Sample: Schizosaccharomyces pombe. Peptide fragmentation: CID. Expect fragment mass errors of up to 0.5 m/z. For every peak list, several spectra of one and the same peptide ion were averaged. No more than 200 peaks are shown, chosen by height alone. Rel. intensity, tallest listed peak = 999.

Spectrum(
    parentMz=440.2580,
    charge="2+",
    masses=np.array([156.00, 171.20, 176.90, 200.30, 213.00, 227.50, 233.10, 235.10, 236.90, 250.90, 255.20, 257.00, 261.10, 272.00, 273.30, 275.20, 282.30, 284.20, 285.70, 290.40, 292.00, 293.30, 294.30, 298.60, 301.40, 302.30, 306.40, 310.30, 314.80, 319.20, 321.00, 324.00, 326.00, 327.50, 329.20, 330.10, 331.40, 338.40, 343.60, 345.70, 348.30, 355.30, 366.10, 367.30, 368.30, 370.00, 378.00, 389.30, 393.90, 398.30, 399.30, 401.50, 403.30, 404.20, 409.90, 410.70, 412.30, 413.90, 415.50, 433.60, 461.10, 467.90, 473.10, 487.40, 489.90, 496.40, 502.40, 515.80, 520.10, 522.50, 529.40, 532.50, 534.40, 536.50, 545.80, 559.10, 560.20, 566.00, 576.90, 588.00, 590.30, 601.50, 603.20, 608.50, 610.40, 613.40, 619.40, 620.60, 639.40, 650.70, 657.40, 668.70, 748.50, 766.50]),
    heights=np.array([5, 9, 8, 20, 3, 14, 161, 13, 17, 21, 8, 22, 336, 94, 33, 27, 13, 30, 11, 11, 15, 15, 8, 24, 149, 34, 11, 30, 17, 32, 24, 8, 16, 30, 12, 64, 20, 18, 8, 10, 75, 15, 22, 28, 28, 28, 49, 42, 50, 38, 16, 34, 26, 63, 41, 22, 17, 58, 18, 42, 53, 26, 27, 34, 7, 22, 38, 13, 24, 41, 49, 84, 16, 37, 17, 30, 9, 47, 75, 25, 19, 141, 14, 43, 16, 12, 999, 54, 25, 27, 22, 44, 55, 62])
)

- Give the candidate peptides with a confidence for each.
  1. IFSLFPR (0.95)

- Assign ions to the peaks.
  619.40: y5; 261.10: b2; 233.10: a2; 301.40: y5-H2O++; 601.50: y5-H2O; 272.00: y2; 532.50: y4; 348.30: b3; 766.50: y6; 748.50: y6-H2O; 620.60: y5 isotope; 608.50: b5